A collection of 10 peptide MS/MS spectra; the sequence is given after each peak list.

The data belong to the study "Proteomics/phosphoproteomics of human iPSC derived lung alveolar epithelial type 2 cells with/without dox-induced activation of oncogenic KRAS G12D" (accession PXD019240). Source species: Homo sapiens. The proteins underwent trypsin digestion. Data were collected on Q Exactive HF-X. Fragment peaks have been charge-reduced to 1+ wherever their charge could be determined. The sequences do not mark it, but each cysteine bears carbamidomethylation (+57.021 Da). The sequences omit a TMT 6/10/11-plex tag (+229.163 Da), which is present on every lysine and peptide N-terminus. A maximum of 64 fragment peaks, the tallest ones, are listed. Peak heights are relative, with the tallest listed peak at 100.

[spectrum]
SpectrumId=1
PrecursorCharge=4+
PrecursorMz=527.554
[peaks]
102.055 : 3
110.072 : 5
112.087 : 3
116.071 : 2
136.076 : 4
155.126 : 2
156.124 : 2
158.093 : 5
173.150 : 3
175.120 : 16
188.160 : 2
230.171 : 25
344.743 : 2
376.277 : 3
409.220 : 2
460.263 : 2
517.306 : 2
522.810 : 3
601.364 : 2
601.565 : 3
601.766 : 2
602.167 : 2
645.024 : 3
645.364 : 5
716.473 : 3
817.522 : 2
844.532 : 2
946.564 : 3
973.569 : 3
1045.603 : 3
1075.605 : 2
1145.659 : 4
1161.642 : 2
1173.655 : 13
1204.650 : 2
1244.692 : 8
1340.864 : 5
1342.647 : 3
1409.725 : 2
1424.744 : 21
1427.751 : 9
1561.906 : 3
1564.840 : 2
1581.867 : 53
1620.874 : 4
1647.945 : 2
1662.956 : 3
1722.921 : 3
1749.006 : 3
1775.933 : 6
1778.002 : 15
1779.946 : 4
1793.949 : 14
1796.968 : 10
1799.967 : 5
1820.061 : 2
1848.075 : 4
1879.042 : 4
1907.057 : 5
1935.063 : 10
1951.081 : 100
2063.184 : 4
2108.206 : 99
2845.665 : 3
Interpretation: TEKEEEKTNVGR (high)
Elemental formula: C81[13C]12H158N21[15N]3O30
From protein: Remodeling and spacing factor 1 (RSF1, Q96T23)
What each peak is:
| m/z | ion |
|---|---|
| 102.055 | E immonium |
| 112.087 | R-NH3 immonium |
| 158.093 | y1-NH3 |
| 175.120 | y1 |
| 230.171 | tag ion |
| 460.263 | b2 |
| 817.522 | b3 |
| 946.564 | b4 |
| 1075.605 | b5 |
| 1161.642 | y8 |
| 1204.650 | b6 |
| 1561.906 | b7 |
| 1647.945 | y10 |
| 1662.956 | b8 |

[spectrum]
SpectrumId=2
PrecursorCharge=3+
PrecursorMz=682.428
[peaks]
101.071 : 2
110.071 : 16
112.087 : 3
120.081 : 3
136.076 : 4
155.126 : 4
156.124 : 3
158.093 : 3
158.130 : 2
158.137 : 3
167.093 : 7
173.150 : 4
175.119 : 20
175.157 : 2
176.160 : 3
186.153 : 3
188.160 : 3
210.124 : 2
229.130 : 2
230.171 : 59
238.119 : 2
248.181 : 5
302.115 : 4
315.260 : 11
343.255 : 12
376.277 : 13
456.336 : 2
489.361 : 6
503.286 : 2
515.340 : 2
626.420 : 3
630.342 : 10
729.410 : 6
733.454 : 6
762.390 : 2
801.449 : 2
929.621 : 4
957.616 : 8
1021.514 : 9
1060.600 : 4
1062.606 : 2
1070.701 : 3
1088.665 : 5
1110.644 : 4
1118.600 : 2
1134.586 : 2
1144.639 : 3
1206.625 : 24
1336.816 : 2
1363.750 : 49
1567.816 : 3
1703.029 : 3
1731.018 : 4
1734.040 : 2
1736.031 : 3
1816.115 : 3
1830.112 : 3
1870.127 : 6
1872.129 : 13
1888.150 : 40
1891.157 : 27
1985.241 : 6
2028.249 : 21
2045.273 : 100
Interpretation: LKQEILEKSNR (high)
Elemental formula: C82[13C]12H164N21[15N]3O25
From protein: FK506-binding protein 15 (FKBP15, Q5T1M5)
What each peak is:
| m/z | ion |
|---|---|
| 101.071 | Q immonium |
| 112.087 | R-NH3 immonium |
| 158.093 | y1-NH3 |
| 175.119 | y1 |
| 230.171 | tag ion |
| 315.260 | a1 |
| 343.255 | b1 |
| 733.454 | y4 |
| 929.621 | a4 |
| 957.616 | b4 |
| 1070.701 | b5 |
| 1088.665 | y7 |
| 1703.029 | y10 |
| 2045.273 | prec |

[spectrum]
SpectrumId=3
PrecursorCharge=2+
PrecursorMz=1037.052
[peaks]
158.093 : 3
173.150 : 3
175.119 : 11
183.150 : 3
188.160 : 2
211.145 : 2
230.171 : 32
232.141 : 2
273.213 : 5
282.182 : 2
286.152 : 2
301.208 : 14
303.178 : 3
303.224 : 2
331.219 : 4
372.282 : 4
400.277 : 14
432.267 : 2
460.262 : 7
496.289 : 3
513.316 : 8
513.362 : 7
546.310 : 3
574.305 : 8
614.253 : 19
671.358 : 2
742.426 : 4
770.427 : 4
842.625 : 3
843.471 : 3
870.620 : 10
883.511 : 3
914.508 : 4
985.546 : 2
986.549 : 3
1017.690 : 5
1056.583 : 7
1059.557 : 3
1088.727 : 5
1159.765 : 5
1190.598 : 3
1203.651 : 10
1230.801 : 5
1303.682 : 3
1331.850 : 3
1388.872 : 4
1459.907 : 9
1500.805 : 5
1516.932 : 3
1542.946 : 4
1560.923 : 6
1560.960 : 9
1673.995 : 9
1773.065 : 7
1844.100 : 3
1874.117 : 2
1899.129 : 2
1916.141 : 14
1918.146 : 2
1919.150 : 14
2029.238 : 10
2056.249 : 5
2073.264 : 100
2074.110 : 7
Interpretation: TENPVIMGLSSQNGQLR (high)
Elemental formula: C84[13C]4H150N25[15N]O29S
From protein: Probable ATP-dependent RNA helicase DDX6 (DDX6, P26196)
What each peak is:
| m/z | ion |
|---|---|
| 158.093 | y1-NH3 |
| 175.119 | y1 |
| 230.171 | tag ion |
| 303.224 | a1 |
| 331.219 | b1 |
| 432.267 | a2 |
| 460.262 | b2 |
| 546.310 | a3 |
| 574.305 | b3 |
| 671.358 | b4 |
| 770.427 | b5 |
| 883.511 | b6 |
| 1059.557 | y10 |
| 1190.598 | y11 |
| 1303.682 | y12 |

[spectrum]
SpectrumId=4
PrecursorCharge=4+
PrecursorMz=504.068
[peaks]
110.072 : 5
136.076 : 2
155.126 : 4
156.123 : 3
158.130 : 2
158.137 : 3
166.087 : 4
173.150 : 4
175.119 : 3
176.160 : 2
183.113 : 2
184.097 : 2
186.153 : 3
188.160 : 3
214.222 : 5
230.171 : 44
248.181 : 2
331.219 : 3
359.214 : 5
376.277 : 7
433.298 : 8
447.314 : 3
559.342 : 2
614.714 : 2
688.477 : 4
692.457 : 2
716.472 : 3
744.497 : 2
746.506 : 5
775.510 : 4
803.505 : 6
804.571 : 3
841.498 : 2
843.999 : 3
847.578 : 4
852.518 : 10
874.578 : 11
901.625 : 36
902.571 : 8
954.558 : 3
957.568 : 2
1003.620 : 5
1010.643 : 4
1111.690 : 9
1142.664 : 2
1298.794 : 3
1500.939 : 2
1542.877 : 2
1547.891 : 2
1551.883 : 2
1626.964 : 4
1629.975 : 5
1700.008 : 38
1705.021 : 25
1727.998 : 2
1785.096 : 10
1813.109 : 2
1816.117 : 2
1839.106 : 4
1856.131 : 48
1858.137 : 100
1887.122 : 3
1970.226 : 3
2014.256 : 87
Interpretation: EKSVTYGKGK (high)
Elemental formula: C80[13C]16H161N17[15N]4O24
From protein: Nuclear pore complex protein Nup98-Nup96 (NUP98, P52948)
What each peak is:
| m/z | ion |
|---|---|
| 136.076 | Y immonium |
| 230.171 | tag ion |
| 331.219 | a1 |
| 359.214 | b1 |
| 376.277 | y1 |
| 433.298 | y2 |
| 688.477 | a2 |
| 716.472 | b2 |
| 775.510 | a3 |
| 803.505 | b3 |
| 847.578 | y4 |
| 874.578 | a4 |
| 902.571 | b4 |
| 1003.620 | b5 |
| 1010.643 | y5 |
| 1111.690 | y6 |

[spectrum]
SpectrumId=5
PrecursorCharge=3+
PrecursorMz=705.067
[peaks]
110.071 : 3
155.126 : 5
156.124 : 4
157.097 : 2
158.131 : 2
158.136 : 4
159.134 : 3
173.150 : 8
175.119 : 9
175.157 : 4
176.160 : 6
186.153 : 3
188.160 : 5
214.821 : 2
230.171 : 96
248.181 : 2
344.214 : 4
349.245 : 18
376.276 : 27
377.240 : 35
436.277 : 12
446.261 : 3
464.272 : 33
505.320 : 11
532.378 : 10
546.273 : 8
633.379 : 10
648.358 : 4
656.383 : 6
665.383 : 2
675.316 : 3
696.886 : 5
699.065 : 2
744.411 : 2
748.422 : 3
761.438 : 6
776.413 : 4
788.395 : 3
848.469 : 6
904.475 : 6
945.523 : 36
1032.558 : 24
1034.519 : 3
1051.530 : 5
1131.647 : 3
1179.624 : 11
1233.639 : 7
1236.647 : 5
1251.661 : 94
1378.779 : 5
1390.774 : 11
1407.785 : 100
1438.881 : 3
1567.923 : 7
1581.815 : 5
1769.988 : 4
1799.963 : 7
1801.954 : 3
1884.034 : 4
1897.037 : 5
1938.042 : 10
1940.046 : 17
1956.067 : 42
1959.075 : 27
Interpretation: NSDEVKSSFEKR (high)
Elemental formula: C83[13C]12H156N21[15N]3O29
From protein: U3 small nucleolar ribonucleoprotein protein MPP10 (MPHOSPH10, O00566)
What each peak is:
| m/z | ion |
|---|---|
| 175.119 | y1 |
| 230.171 | tag ion |
| 344.214 | b1 |
| 532.378 | y2 |
| 546.273 | b3 |
| 675.316 | b4 |
| 699.065 | prec-H2O 3+ |
| 1131.647 | b6 |
| 1438.881 | y8 |
| 1567.923 | y9 |
| 1581.815 | b10 |
| 1769.988 | y11 |

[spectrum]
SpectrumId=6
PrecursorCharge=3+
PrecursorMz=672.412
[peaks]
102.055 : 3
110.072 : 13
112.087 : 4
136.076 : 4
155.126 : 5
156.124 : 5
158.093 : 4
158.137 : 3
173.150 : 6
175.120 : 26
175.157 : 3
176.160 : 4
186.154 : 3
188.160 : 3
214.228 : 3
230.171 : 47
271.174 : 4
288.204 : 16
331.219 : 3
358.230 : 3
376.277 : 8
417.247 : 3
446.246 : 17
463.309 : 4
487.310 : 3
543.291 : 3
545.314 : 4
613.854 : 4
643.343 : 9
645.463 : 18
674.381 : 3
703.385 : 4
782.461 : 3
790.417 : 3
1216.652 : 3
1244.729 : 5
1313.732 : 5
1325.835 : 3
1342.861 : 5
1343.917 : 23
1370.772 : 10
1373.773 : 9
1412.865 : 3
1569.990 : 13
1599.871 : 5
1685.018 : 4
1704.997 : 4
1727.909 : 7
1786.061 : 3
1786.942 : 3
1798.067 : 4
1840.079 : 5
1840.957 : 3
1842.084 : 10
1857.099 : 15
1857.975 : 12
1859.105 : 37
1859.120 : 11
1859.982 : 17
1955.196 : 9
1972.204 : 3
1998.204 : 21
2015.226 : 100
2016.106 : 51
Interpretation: TDVQPGKADLKR (very high)
Elemental formula: C80[13C]12H158N21[15N]3O25
From protein: Transcription factor SOX-9 (SOX9, P48436)
What each peak is:
| m/z | ion |
|---|---|
| 112.087 | R-NH3 immonium |
| 158.093 | y1-NH3 |
| 175.120 | y1 |
| 230.171 | tag ion |
| 331.219 | b1 |
| 446.246 | b2 |
| 545.314 | b3 |
| 645.463 | y3 |
| 1325.835 | y8-NH3 |
| 1342.861 | y8 |
| 1370.772 | b9 |
| 1569.990 | y10 |
| 1685.018 | y11 |
| 2015.226 | prec |

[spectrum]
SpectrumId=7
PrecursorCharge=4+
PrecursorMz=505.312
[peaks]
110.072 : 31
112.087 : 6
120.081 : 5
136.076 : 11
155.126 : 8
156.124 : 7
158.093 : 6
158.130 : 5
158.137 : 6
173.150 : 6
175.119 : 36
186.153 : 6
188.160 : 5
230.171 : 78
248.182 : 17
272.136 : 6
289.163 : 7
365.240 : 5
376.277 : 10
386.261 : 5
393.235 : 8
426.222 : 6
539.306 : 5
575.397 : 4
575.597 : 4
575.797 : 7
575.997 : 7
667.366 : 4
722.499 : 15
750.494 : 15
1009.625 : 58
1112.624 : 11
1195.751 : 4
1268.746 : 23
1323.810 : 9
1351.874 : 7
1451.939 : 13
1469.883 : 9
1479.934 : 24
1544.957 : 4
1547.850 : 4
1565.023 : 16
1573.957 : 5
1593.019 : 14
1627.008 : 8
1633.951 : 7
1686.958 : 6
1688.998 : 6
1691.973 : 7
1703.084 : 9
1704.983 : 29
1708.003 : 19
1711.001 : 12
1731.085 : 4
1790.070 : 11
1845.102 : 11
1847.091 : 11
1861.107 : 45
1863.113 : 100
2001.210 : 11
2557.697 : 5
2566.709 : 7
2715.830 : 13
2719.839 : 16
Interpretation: YKPFKQLHNR (very high)
Elemental formula: C86[13C]12H155N22[15N]3O20
From protein: Poly [ADP-ribose] polymerase 1 (PARP1, P09874)
What each peak is:
| m/z | ion |
|---|---|
| 110.072 | H immonium |
| 112.087 | R-NH3 immonium |
| 120.081 | F immonium |
| 136.076 | Y immonium |
| 158.093 | y1-NH3 |
| 175.119 | y1 |
| 230.171 | tag ion |
| 272.136 | y2-NH3 |
| 289.163 | y2 |
| 365.240 | a1 |
| 393.235 | b1 |
| 426.222 | y3 |
| 539.306 | y4 |
| 667.366 | y5 |
| 722.499 | a2 |
| 750.494 | b2 |
| 1009.625 | prec 2+ |
| 1268.746 | y8 |
| 1351.874 | b5 |
| 1451.939 | a6 |
| 1479.934 | b6 |
| 1565.023 | a7 |
| 1593.019 | b7 |

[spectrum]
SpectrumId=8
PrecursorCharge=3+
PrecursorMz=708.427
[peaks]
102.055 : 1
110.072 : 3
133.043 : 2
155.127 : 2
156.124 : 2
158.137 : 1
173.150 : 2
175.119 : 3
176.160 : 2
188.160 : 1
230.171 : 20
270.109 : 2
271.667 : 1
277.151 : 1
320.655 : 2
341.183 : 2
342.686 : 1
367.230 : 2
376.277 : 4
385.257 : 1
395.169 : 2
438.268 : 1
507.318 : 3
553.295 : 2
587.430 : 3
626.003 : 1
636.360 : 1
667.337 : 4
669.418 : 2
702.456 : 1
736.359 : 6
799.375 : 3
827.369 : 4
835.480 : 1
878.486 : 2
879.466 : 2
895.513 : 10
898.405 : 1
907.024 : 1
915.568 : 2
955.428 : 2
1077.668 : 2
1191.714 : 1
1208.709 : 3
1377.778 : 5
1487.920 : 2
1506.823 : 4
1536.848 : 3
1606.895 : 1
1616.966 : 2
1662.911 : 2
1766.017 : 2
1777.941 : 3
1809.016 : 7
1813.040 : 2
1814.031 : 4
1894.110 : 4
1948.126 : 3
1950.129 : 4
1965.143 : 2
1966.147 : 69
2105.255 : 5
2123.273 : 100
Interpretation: KAQESQKEMK (high)
Elemental formula: C81[13C]16H167N19[15N]4O26S
What each peak is:
| m/z | ion |
|---|---|
| 102.055 | E immonium |
| 230.171 | tag ion |
| 376.277 | y1 |
| 385.257 | b3-NH3 2+ |
| 507.318 | y2 |
| 587.430 | b1 |
| 636.360 | y3 |
| 915.568 | b4 |
| 1208.709 | y6 |
| 1487.920 | b7 |
| 1536.848 | y9 |
| 1616.966 | b8 |
| 2123.273 | prec |

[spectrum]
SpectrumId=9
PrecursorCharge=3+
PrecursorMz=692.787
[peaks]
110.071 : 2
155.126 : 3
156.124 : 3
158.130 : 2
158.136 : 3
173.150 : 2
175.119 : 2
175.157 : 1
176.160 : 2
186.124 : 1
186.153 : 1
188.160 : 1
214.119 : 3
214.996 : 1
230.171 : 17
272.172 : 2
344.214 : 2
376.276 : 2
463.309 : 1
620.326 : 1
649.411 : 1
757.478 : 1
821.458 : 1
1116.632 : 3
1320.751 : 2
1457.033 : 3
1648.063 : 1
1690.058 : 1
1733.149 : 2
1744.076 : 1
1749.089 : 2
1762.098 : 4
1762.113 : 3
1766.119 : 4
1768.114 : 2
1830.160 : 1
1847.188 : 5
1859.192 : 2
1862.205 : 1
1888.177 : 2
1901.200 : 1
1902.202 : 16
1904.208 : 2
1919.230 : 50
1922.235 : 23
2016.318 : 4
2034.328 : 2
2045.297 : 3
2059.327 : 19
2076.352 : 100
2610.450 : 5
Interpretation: NFEKLKKPR (high)
Elemental formula: C85[13C]16H170N20[15N]4O21
From protein: Proteasome activator complex subunit 1 (PSME1, Q06323)
What each peak is:
| m/z | ion |
|---|---|
| 175.119 | y1 |
| 230.171 | tag ion |
| 272.172 | y2 |
| 344.214 | b1 |
| 620.326 | b3 |
| 1457.033 | y6 |
| 1733.149 | y8 |
| 2076.352 | prec |

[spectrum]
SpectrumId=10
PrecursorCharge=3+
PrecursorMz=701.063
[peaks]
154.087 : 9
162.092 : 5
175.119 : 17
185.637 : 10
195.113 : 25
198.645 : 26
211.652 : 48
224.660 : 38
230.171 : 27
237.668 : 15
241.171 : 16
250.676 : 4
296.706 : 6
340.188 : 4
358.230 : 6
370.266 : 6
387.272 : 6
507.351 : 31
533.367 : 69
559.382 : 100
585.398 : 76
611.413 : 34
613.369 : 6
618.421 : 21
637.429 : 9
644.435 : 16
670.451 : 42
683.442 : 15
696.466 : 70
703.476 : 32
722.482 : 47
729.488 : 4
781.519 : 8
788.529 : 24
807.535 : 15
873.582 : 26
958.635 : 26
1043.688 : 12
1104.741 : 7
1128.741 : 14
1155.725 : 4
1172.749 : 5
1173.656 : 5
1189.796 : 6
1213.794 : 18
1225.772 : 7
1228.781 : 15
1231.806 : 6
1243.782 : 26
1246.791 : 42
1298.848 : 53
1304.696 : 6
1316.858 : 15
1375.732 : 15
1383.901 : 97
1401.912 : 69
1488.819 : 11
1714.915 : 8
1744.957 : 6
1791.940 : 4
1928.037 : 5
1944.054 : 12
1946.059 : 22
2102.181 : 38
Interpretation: QAEEEKMALPELVR (high)
Elemental formula: C86[13C]8H159N21[15N]2O28S
From protein: Ubiquitin carboxyl-terminal hydrolase 5 (USP5, P45974)
What each peak is:
| m/z | ion |
|---|---|
| 175.119 | y1 |
| 230.171 | tag ion |
| 358.230 | b1 |
| 387.272 | y3 |
| 613.369 | y5 |
| 1173.656 | b6 |
| 1304.696 | b7 |
| 1375.732 | b8 |
| 1488.819 | b9 |
| 1714.915 | b11 |